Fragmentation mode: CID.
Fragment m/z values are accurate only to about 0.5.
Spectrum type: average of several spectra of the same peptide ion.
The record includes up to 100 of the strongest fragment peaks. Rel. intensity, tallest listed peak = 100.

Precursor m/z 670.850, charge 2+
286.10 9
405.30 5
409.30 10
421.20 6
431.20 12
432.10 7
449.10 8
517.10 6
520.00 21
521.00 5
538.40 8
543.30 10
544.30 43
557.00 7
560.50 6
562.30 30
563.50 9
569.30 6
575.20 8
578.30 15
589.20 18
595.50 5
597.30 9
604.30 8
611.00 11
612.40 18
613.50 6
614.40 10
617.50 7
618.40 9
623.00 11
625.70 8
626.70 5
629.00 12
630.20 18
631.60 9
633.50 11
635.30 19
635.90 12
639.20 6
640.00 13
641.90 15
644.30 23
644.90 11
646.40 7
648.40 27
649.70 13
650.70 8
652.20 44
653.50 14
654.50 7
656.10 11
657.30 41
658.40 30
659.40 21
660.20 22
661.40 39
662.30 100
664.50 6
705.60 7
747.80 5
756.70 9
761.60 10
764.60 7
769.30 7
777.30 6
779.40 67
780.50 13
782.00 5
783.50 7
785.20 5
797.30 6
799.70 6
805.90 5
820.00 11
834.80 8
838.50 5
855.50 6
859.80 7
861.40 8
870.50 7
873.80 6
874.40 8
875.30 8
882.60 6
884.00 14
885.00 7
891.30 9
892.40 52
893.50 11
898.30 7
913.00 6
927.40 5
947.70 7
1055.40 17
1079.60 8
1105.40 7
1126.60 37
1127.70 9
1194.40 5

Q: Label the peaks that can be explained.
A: 409.30 [y3 +FDK], 569.30 [y4 +C[+57.0215]], 779.40 [y6 +LP], 892.40 [y7 +L], 1055.40 [y8 +Y], 1126.60 [y9 +A], 286.10 [b3 +TLA], 449.10 [b4 +Y], 562.30 [b5 +L], 1079.60 [b9], 874.40 [y7-H2O], 431.20 [b4-H2O], 544.30 [b5-H2O], 657.30 [b6-H2O], 421.20 [a4], 662.30 [precursor-H2O 2+], 780.50 [y6 isotope], 893.50 [y7 isotope], 1127.70 [y9 isotope]

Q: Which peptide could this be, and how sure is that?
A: TLAYLLPC[+57.0215]FDK - confident, 99%

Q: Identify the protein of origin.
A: ATP-dependent rRNA helicase spb4 (spb4, O74764), residues 52 to 62.

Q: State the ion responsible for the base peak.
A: Identity of m/z 662.30: precursor-H2O 2+ - the whole peptide after loss of water.

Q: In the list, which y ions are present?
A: y3, y4, y6, y7, y8 and y9.